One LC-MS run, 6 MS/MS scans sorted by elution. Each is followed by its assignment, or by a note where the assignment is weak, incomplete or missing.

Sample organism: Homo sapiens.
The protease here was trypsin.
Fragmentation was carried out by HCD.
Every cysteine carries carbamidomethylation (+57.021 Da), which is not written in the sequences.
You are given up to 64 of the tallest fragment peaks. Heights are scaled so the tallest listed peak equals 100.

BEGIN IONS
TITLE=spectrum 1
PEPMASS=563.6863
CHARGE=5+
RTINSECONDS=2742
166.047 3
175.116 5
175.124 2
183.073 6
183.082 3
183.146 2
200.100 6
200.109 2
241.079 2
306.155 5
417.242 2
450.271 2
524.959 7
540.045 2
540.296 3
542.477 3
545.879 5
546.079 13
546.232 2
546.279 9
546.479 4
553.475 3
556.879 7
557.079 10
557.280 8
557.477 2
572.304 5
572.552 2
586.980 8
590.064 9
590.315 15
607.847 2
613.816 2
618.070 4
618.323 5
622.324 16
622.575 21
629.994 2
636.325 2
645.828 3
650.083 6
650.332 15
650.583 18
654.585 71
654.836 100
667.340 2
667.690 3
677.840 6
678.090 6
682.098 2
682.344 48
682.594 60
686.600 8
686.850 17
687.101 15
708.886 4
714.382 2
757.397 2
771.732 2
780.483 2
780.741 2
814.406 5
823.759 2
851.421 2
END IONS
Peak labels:
175.116: y1
417.242: y3
546.279: y4
607.847: y10²⁺
708.886: y12²⁺
524.959: y13³⁺
586.980: y15³⁺
629.994: y16³⁺
667.690: y17³⁺
200.100: b2
183.073: b2-NH3
Top hit: AQEEAERLEADRMAALRAKEELER (fairly high)
Calculated mass: 2813.4090 Da
Intensity explained: 9%
Bonds covered: 10 of 23
Protein: Ezrin (EZR, P15311)
Precursor neutral mass: 2813.395 Da

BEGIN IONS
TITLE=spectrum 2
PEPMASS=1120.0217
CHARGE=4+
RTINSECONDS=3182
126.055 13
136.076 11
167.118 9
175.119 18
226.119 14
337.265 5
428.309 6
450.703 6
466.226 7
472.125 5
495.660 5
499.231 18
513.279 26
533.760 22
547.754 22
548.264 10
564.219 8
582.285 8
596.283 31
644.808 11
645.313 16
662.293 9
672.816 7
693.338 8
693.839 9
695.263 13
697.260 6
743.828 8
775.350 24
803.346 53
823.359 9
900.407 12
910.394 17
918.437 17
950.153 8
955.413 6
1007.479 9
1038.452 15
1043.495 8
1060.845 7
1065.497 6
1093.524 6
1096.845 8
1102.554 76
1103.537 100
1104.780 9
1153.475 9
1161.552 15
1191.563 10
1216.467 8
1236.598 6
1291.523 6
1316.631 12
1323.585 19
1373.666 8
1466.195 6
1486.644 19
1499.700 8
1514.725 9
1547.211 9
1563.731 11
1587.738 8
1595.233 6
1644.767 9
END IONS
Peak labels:
175.119: y1
564.219: y4
695.263: y5
823.359: y6
910.394: y7
1038.452: y8
1153.475: y9
1323.585: y11
662.293: y11²⁺
1486.644: y12
743.828: y12²⁺
1595.233: y28²⁺
803.346: b7
900.407: b8
450.703: b8²⁺
499.231: b9²⁺
547.754: b10²⁺
1191.563: b11
596.283: b11²⁺
644.808: b12²⁺
693.338: b13²⁺
1316.631: b25²⁺
775.350: a7
136.076: immonium Y
645.313: b12²⁺ isotope
693.839: b13²⁺ isotope
Top hit: YGPQYGHPPPPPPPPEYGPHADSPVLM[Oxidation]VYGLDQSKMNCDR (fairly high)
Calculated mass: 4476.0402 Da
Intensity explained: 44%
Bonds covered: 17 of 39
Protein: Heterogeneous nuclear ribonucleoprotein L (HNRNPL, P14866)
Precursor neutral mass: 4476.058 Da

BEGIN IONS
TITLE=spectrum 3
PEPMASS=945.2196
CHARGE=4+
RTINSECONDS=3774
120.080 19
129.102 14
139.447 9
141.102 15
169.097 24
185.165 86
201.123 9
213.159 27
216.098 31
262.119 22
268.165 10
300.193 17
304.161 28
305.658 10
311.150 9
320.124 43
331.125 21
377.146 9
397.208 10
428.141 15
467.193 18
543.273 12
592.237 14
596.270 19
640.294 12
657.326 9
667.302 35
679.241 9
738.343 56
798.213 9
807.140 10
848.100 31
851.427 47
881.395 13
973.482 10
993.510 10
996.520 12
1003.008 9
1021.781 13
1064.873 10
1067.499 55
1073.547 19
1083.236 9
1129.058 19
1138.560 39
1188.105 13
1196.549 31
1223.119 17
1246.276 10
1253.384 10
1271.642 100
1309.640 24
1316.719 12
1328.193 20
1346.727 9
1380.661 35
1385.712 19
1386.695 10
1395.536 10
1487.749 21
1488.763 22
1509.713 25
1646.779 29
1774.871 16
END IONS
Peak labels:
304.161: y2
596.270: y4
667.302: y5
738.343: y6
851.427: y7
1067.499: y9
1196.549: y10
1309.640: y11
1380.661: y12
1509.713: y13
1646.779: y14
1073.547: y19²⁺
1223.119: y22²⁺
1271.642: y23²⁺
848.100: y23³⁺
1328.193: y24²⁺
1385.712: y25²⁺
1487.749: y27²⁺
213.159: b2
300.193: b3
543.273: b5
657.326: b6
1774.871: b17
1129.058: y20-H2O²⁺
640.294: b6-NH3
1386.695: b13-H2O
993.510: b19-H2O²⁺
185.165: a2
141.102: internal PA-CO
169.097: internal PA
216.098: internal SQ
262.119: internal NF
268.165: internal PAV
320.124: internal GFD
331.125: internal SQD
377.146: internal DNF
397.208: internal DLPA
467.193: internal FGFD
120.080: immonium F
Top hit: LVSQDNFGFDLPAVEAATKKHEAIETDIAAYEER (high)
Calculated mass: 3776.8533 Da
Intensity explained: 77%
Bonds covered: 22 of 33
Protein: Spectrin beta chain, non-erythrocytic 1 (SPTBN1, Q01082)
Precursor neutral mass: 3776.849 Da

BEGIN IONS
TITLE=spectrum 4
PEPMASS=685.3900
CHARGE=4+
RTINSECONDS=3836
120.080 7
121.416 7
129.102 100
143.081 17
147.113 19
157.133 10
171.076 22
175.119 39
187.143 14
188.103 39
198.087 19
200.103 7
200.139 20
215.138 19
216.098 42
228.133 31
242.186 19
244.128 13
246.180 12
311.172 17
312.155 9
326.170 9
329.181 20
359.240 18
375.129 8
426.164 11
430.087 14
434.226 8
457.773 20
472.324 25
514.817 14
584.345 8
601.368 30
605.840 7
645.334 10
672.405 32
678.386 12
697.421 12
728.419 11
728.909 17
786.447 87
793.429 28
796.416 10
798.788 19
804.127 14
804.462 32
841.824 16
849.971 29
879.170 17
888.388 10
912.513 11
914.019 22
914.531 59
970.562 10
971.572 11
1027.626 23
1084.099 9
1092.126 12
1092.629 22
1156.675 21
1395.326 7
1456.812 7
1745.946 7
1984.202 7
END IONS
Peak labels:
175.119: y1
359.240: y3
472.324: y4
601.368: y5
672.405: y6
786.447: y7
457.773: y8²⁺
1027.626: y9
1156.675: y10
678.386: y12²⁺
1456.812: y13
728.909: y13²⁺
793.429: y14²⁺
849.971: y15²⁺
914.019: y16²⁺
970.562: y17²⁺
1092.126: y19²⁺
728.419: y19³⁺
804.127: y21³⁺
841.824: y22³⁺
216.098: b2
329.181: b3
912.513: b8
584.345: y5-NH3
198.087: b2-H2O
311.172: b3-H2O
312.155: b3-NH3
188.103: a2
187.143: internal TL-CO
200.103: internal AQ
200.139: internal LN-CO
215.138: internal TL
228.133: internal LN
242.186: internal KL
244.128: internal DK
804.462: y21³⁺ isotope
1092.629: y19²⁺ isotope
Top hit: NTLNIDKLKIETAQELKNAEIALR (high)
Calculated mass: 2737.5338 Da
Intensity explained: 65%
Bonds covered: 18 of 23
Protein: Nucleoporin p58/p45 (NUP58, Q9BVL2)
Precursor neutral mass: 2737.531 Da

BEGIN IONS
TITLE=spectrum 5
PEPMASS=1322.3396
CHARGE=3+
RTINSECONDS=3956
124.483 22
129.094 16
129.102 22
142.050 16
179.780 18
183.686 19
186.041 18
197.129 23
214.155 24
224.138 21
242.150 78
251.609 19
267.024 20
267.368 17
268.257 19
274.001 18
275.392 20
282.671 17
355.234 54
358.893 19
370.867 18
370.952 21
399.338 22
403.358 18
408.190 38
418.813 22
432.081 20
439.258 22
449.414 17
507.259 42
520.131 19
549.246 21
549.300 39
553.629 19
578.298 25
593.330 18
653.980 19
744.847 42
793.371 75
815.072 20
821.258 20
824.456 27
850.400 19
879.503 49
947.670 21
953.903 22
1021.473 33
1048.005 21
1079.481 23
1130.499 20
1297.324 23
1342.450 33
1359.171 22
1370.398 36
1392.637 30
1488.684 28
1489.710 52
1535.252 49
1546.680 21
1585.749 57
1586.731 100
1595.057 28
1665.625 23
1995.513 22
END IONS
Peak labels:
408.190: y3
507.259: y4
578.298: y5
1488.684: y13
744.847: y13²⁺
1585.749: y14
793.371: y14²⁺
242.150: b2
355.234: b3
129.102: y1-H2O
224.138: b2-H2O
214.155: a2
439.258: internal PIID
Top hit: QLLQTVNVPIIDGAKEVSSLEGSPPPCLGQEEAVCTK picked at isotope +1 (low); else QLLQTVN[Deamidated]VPIIDGAKEVSSLEGSPPPCLGQEEAVCTK (very low)
Precursor neutral mass: 3963.997 Da (M+1 peak)

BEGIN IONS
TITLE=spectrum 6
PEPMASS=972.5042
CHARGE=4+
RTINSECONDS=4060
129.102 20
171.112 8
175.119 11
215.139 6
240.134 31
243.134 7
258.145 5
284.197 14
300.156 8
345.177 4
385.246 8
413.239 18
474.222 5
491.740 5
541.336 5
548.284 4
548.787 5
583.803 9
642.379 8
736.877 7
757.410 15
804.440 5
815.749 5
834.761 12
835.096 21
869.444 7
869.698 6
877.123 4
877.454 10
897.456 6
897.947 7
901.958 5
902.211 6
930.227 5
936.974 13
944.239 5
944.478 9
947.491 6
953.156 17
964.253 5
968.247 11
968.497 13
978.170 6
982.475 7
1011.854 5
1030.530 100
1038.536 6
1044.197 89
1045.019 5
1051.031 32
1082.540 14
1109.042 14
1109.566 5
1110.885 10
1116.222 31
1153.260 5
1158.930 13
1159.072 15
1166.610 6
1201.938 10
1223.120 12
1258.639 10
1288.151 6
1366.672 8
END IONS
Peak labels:
175.119: y1
804.440: y6
1030.530: y8
1258.639: y10
548.284: y13³⁺
834.761: y20³⁺
944.478: y23³⁺
978.170: y24³⁺
1011.854: y25³⁺
1044.197: y26³⁺
1082.540: y27³⁺
1116.222: y28³⁺
1158.930: y29³⁺
1201.938: y30³⁺
171.112: b2
284.197: b3
413.239: b4
541.336: b5
642.379: b6
757.410: b7
877.123: b23³⁺
953.156: b25³⁺
1038.536: b10-H2O
385.246: a4
968.247: precursor-NH3⁴⁺
215.139: internal TL
240.134: internal EK-H2O
243.134: internal IE
258.145: internal EK
300.156: internal GIE
345.177: internal KTD
474.222: internal EKTD
835.096: y20³⁺ isotope
877.454: b23³⁺ isotope
968.497: precursor-NH3⁴⁺ isotope
Top hit: LGIEKTDPTTLTDEEINRFARLDIDPETITWQR (fairly high)
Calculated mass: 3885.9749 Da
Intensity explained: 69%
Bonds covered: 15 of 32
Protein: C-1-tetrahydrofolate synthase, cytoplasmic (MTHFD1, P11586)
Precursor neutral mass: 3885.988 Da